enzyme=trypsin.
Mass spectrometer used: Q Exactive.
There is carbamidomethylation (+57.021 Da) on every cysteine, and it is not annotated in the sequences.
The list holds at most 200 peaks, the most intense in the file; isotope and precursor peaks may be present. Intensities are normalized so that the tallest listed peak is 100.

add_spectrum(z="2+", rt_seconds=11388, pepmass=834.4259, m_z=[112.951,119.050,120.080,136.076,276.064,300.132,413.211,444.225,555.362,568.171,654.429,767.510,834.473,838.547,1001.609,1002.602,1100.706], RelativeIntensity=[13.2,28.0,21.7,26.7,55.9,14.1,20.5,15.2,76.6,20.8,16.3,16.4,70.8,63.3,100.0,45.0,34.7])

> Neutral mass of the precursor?
With 1.00728 as the proton mass, (m/z − 1.00728) × 2 = 1666.837 Da.

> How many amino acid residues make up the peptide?
14 residues in total.

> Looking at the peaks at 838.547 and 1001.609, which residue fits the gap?
The distance between the peaks is 163.062, which fits the residue mass of tyrosine (Y), 163.063.

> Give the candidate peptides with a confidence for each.
1) DCYEVYALVPGLLR (confident, 99%)

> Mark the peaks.
  1001.61 y9
  555.36 y5
  838.55 y8
  276.06 b2
  136.08 imm(Y)
  568.17 b4
  767.51 y7
  654.43 y6

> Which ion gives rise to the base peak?
m/z 1001.609 = y9; the last 9 residues (YALVPGLLR), charge 1+.

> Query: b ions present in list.
b2 and b4.

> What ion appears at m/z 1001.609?
The ion at m/z 1001.609 is y9, corresponding to the last 9 residues (YALVPGLLR), charge 1+.

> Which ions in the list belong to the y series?
y5, y6, y7, y8 and y9.